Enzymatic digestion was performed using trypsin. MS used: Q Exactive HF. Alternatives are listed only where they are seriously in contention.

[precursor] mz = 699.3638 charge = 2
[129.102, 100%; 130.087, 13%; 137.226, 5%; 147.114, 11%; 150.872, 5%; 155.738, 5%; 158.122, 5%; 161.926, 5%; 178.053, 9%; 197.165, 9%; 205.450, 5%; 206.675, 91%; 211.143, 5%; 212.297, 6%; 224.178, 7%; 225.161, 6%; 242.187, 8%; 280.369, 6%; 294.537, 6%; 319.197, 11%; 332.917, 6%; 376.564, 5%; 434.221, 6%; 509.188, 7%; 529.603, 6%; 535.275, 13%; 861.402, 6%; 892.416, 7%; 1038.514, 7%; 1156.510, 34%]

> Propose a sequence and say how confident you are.
KLTYDELTDTAK [0.99]

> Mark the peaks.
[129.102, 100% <y1-H2O>; 130.087, 13% <y1-NH3>; 137.226, 5% <none>; 147.114, 11% <y1>; 150.872, 5% <none>; 155.738, 5% <none>; 158.122, 5% <none>; 161.926, 5% <none>; 178.053, 9% <none>; 197.165, 9% <none>; 205.450, 5% <none>; 206.675, 91% <none>; 211.143, 5% <none>; 212.297, 6% <none>; 224.178, 7% <b2-H2O>; 225.161, 6% <b2-NH3>; 242.187, 8% <b2>; 280.369, 6% <none>; 294.537, 6% <none>; 319.197, 11% <y3>; 332.917, 6% <none>; 376.564, 5% <none>; 434.221, 6% <y4>; 509.188, 7% <none>; 529.603, 6% <none>; 535.275, 13% <y5>; 861.402, 6% <none>; 892.416, 7% <y8>; 1038.514, 7% <none>; 1156.510, 34% <none>]

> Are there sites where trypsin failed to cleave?
missed=1; after K1.

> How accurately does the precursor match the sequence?
Computed m/z 699.3616, giving +3.2 ppm error.

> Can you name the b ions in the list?
b2.

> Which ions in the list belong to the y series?
y1, y3, y4, y5 and y8.